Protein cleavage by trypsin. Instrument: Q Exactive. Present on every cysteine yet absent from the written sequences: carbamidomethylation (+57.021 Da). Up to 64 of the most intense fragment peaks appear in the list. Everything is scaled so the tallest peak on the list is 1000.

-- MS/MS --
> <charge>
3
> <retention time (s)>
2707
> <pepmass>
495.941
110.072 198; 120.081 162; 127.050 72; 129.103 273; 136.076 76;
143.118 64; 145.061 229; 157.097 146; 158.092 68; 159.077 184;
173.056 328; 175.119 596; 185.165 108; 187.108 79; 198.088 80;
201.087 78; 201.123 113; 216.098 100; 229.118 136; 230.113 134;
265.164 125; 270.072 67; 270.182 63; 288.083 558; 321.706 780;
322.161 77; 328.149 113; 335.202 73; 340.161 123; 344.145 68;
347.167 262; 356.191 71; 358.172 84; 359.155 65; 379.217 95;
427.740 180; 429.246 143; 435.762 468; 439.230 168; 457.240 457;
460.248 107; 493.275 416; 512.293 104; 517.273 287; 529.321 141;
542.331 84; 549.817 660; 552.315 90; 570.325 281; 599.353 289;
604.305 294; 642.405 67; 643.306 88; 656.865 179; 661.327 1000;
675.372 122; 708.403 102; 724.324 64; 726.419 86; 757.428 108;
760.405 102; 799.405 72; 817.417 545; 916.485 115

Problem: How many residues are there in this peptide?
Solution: Number of residues: 17.

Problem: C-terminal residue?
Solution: Arginine (R).

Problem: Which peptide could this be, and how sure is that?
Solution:
  TGAAGVIVGVGSGLGDR (99%)

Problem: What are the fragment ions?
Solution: 661.327: y7, 175.119: y1, 817.417: y9, 457.240: b6, 173.056: internal-GD, 604.305: y6, 517.273: y5, 570.325: b7, 129.103: internal-GV-CO, 347.167: y3, 145.061: internal-GS, 159.077: b2, 439.230: b6-H2O, 157.097: internal-GV, 429.246: a6, 230.113: b3, 340.161: b5-H2O, 916.485: y10, 460.248: y4, 708.403: b9-H2O, 552.315: b7-H2O, 726.419: b9, 542.331: a7, 358.172: b5, 322.161: y7-H2O^2+, 799.405: y9-H2O, 127.050: internal-GS-H2O, 158.092: y1-NH3, 270.182: internal-GVI

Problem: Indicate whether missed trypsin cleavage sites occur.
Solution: None present.

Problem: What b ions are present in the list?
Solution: b2, b3, b5, b6, b7 and b9.

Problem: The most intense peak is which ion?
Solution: The peak at m/z 661.327 is the ion y7, which here means the last 7 residues (GSGLGDR), charge 1+.